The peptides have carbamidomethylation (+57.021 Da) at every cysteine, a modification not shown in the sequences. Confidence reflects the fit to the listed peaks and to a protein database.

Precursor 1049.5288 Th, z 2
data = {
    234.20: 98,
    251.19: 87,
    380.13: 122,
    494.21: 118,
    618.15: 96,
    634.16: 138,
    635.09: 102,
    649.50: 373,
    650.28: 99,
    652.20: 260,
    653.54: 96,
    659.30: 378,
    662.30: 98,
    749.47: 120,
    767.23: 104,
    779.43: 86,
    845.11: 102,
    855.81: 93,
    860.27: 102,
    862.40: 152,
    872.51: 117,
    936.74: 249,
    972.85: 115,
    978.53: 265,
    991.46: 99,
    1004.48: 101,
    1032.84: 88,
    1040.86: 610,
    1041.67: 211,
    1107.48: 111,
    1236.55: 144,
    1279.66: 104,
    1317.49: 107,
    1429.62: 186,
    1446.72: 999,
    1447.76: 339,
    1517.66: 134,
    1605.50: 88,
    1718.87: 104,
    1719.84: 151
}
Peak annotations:
- y6, 662.30
- y9 +NTT, 978.53
- y10 +E, 1107.48
- y11 +E, 1236.55
- y13 +PL, 1446.72
- y14 +A, 1517.66
- y16 +NS, 1718.87
- b2 +NK[Label:13C(6)15N(2)], 251.19
- b3 +E, 380.13
- b4 +N, 494.21
- b6 +SA, 652.20
- b7 +P, 749.47
- b8 +L, 862.40
- b9 +E, 991.46
- b16++, 872.51
- y13-NH3, 1429.62
- b2-NH3, 234.20
- b6-H2O, 634.16
- b12-H2O, 1317.49
- b12-H2O++, 659.30
- parent-H2O++, 1040.86
- y13 13C, 1447.76
Match: NK[Label:13C(6)15N(2)]ENSAPLEENTTGK[Label:13C(6)15N(2)]NEAK[Label:13C(6)15N(2)]
Estimated probability: 99%
Next best: none
Mods: a heavy SILAC label on K2, a heavy SILAC label on K15 and a heavy SILAC label on K19 | Elemental formula: C66[13C]18H140N20[15N]6O35 | Cleavages seen: 11 of 18 | Protein: Zinc finger protein 131 (ZNF131, P52739) | Residues: 125-143 | Neutral mass: 2097.043 Da | Residues the ladder does not order: N1-K2, N11-T13, G14-N16, E17-K19

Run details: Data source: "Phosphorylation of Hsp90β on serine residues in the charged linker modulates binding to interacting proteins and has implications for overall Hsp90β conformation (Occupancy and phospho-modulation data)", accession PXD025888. The sample was taken from Homo sapiens. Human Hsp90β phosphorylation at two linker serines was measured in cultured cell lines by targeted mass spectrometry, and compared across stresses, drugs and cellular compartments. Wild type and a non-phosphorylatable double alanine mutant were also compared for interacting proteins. Acquired on Orbitrap Fusion. Fragment m/z values are accurate only to about 0.5.